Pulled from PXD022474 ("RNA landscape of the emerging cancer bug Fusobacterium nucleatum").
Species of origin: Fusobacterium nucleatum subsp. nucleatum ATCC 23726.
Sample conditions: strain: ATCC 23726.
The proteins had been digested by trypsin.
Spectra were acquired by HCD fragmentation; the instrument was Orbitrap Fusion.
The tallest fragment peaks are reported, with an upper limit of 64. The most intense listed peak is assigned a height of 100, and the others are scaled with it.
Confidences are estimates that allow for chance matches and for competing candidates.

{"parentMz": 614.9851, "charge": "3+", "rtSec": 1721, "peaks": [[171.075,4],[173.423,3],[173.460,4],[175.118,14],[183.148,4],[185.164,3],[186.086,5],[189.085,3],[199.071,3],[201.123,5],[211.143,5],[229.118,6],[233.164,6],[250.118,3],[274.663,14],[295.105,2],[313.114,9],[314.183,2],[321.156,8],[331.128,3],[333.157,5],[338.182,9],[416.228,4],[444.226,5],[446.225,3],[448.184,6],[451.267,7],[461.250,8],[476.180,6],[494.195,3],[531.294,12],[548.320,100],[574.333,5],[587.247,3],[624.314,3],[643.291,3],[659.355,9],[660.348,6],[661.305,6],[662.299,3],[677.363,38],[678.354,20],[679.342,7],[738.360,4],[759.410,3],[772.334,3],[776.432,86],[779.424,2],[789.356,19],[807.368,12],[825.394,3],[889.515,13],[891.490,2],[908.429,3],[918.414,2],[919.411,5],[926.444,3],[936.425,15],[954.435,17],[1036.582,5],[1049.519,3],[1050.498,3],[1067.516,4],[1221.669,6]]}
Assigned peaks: {"175.118": "y1 +R", "338.182": "y2 +Y", "451.267": "y3 +L", "548.320": "y4 +P", "274.663": "y4²⁺", "677.363": "y5 +E", "776.432": "y6 +V", "889.515": "y7 +I", "1036.582": "y8 +F", "1221.669": "y10 +GQ", "331.128": "b3 +ESN", "494.195": "b4 +Y", "807.368": "b7 +KGQ", "954.435": "b8 +F", "1067.516": "b9 +I", "321.156": "y2-NH3", "531.294": "y4-NH3", "659.355": "y5-H2O", "759.410": "y6-NH3", "199.071": "b2-H2O", "313.114": "b3-H2O", "476.180": "b4-H2O", "661.305": "b6-H2O", "789.356": "b7-H2O", "936.425": "b8-H2O", "1049.519": "b9-H2O", "1050.498": "b9-NH3", "189.085": "a2", "926.444": "a8", "183.148": "internal PL-CO", "186.086": "internal GQ", "201.123": "internal VE-CO", "211.143": "internal PL", "229.118": "internal VE", "314.183": "internal KGQ", "333.157": "internal GQF", "461.250": "internal KGQF"}
Plausible peptides:
1. ESNYKGQFIVEPLYR (prob. 99%)
Mods: none
Calculated mass: 1841.9312 Da
Protein: DNA-directed RNA polymerase subunit alpha (rpoA, Q8RE44)
Taxon: Fusobacterium nucleatum